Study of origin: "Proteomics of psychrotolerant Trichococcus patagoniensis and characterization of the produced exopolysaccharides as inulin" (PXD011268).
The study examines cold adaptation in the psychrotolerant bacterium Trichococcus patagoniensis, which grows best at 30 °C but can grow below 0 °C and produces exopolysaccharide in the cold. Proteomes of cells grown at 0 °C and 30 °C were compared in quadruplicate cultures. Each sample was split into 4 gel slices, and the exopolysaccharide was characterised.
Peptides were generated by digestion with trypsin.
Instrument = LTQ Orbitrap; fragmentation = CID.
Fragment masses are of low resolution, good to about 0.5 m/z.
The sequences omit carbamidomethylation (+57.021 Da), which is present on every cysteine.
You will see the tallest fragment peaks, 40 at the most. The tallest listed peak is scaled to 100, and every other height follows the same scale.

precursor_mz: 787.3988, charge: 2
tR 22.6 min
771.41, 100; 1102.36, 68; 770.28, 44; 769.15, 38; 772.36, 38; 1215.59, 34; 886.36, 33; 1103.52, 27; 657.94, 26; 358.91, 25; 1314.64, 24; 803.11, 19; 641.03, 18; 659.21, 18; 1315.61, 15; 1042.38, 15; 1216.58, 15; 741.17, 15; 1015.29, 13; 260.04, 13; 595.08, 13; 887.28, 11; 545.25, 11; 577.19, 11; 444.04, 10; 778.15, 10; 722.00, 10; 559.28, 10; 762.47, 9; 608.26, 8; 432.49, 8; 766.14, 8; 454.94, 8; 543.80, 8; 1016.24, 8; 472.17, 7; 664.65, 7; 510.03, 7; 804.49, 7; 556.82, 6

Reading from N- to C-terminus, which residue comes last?
R, that is, arginine.

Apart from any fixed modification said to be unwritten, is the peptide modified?
No.

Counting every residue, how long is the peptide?
13 residues in total.

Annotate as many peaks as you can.
545.25 is y4, 771.41 is y6, 886.36 is y7, 1015.29 is y8, 1102.36 is y9, 1215.59 is y10, 608.26 is y10++, 1314.64 is y11, 657.94 is y11++, 722.00 is y12++, 260.04 is b2, 358.91 is b3, 472.17 is b4, 559.28 is b5, 803.11 is b7, 454.94 is b4-NH3, 444.04 is a4 or y7++, 778.15 is precursor-H2O++, 772.36 is y6 isotope, 887.28 is y7 isotope, 1016.24 is y8 isotope, 1103.52 is y9 isotope, 1216.58 is y10 isotope, 1315.61 is y11 isotope

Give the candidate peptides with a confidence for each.
MQVLSEDPEIKER 0.99

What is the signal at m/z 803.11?
m/z 803.11 is assigned as b7, that is, the first 7 residues (MQVLSED), charge 1+.

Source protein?
G3E family GTPase (C8U37_10210, A0A2T5IQ05), residues 331 to 343.